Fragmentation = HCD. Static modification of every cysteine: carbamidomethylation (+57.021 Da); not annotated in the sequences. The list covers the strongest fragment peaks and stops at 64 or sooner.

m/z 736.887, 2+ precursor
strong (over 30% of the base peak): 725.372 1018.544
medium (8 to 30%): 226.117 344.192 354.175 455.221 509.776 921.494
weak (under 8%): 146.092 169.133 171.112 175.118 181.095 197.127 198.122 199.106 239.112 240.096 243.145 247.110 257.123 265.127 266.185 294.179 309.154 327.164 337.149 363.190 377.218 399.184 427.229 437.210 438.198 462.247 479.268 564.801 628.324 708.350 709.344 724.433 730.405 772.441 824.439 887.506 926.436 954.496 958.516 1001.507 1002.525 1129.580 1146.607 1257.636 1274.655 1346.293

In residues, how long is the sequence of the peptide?
The peptide has 13 residues.

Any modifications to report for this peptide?
Modifications to report: none.

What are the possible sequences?
TPQQPPVPPQRPM (0.99)

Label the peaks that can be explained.
169.13 (PV-CO internal) | 171.11 (a2) | 181.10 (b2-H2O) | 197.13 (PV internal) | 198.12 (PQ-CO internal) | 199.11 (b2) | 226.12 (PQ internal) | 247.11 (y2) | 257.12 (QQ internal) | 294.18 (PPV internal) | 309.15 (b3-H2O) | 327.16 (b3) | 354.18 (PQQ internal) | 363.19 (y6++) | 427.23 (a4) | 437.21 (b4-H2O) | 438.20 (b4-NH3) | 455.22 (b4) | 479.27 (PPQR internal) | 509.78 (y9++) | 628.32 (y5) | 708.35 (y6-NH3) | 725.37 (y6) | 824.44 (y7) | 921.49 (y8) | 1018.54 (y9) | 1129.58 (y10-NH3) | 1146.61 (y10) | 1257.64 (y11-NH3) | 1274.66 (y11)

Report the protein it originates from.
Lymphocyte cytosolic protein 2 (LCP2, Q13094), residues 182 to 194.